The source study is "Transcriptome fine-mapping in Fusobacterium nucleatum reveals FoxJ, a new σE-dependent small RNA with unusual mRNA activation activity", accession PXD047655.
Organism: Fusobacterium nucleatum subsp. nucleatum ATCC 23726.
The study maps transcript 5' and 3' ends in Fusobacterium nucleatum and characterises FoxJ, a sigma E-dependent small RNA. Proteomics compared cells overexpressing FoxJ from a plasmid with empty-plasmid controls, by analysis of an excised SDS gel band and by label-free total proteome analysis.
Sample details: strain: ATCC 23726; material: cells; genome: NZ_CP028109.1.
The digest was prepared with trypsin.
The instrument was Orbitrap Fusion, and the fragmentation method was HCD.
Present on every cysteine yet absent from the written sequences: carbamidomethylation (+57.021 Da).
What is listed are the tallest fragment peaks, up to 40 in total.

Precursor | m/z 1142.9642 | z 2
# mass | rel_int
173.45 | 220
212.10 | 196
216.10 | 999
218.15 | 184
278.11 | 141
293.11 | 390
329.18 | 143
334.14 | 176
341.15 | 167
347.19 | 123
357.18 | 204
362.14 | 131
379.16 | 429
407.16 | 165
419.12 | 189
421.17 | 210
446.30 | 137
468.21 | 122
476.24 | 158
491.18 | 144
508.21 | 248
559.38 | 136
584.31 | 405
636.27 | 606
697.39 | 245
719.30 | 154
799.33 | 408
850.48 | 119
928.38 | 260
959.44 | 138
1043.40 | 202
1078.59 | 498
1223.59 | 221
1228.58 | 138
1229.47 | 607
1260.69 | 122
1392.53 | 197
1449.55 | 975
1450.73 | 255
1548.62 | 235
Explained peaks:
ion	m/z
y2	218.15
y3	347.19
y4	476.24
y6	799.33
y7	928.38
y8	1043.40
y10	1229.47
y11	1392.53
y12	1449.55
y13	1548.62
b2	216.10
b3	379.16
b4	508.21
b5	636.27
y3-H2O	329.18
b3-NH3	362.14
b4-NH3	491.18
b6-H2O	719.30
internal-NY	278.11
internal-YE	293.11
internal-NYE	407.16
internal-CEE	419.12
internal-YEQ	421.17
Call: TNYEQTVGYGEDEYCEEAK
Match confidence: 99%
Next best: n/a
Calculated mass: 2283.9114 Da
Matched intensity: 68%
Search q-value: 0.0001
Precursor neutral mass: 2283.914 Da
Order taken from the database: T1-N2, G10-E11, Y14-C15, A18-K19